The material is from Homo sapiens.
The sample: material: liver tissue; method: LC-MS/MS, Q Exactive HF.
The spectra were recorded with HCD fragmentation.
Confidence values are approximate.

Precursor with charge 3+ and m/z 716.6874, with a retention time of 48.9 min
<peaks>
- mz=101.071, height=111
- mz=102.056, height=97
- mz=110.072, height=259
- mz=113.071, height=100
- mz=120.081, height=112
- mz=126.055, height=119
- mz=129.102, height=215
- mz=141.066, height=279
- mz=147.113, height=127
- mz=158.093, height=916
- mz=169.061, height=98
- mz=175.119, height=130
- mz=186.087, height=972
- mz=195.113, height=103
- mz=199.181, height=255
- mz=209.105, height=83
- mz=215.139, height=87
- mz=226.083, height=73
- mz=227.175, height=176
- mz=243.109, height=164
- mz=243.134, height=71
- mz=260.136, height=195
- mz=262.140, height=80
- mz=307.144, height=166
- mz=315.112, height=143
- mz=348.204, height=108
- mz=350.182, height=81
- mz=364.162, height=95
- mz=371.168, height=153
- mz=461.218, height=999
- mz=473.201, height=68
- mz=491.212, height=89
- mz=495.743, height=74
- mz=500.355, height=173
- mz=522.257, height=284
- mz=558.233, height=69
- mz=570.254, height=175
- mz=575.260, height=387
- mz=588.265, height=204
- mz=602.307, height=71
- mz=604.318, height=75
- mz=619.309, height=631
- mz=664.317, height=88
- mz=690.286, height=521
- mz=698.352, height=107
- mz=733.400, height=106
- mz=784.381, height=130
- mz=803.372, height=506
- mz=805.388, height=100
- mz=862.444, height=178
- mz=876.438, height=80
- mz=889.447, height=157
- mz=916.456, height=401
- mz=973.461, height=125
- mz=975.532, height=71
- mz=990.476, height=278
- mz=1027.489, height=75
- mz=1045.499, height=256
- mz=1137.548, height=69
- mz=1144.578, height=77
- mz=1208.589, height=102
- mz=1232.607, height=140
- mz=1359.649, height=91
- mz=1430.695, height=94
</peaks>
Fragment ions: {"101.071": "Imm-Q", "102.056": "Imm-E", "110.072": "Imm-H", "129.102": "y1-H2O", "147.113": "y1", "158.093": "a2", "169.061": "b2-NH3", "186.087": "b2", "199.181": "LL-CO internal", "209.105": "HA internal", "215.139": "IE-CO internal", "226.083": "b3-NH3", "227.175": "LL internal", "243.109": "b3", "243.134": "IE internal", "307.144": "y2", "315.112": "PGC[+57.0215] internal", "348.204": "PLH internal", "364.162": "y3", "371.168": "b4", "461.218": "y4", "495.743": "b10++", "558.233": "y5-NH3", "575.260": "y5", "690.286": "y6", "784.381": "y14++", "803.372": "y7", "876.438": "b9", "889.447": "y16++", "916.456": "y8", "990.476": "b10", "1027.489": "y9-H2O", "1045.499": "y9", "1232.607": "b12", "1359.649": "y12", "1430.695": "y13"}
Possible peptides:
#1 NAGQPLHASNIELLDNPGC[+57.0215]K, firm
Molecular formula: C90H146N28O31S | Precursor mass error: -1.2 ppm | Matched intensity: 68% | Source protein: Inositol 1,4,5-trisphosphate-gated calcium channel ITPR2 (ITPR2, Q14571)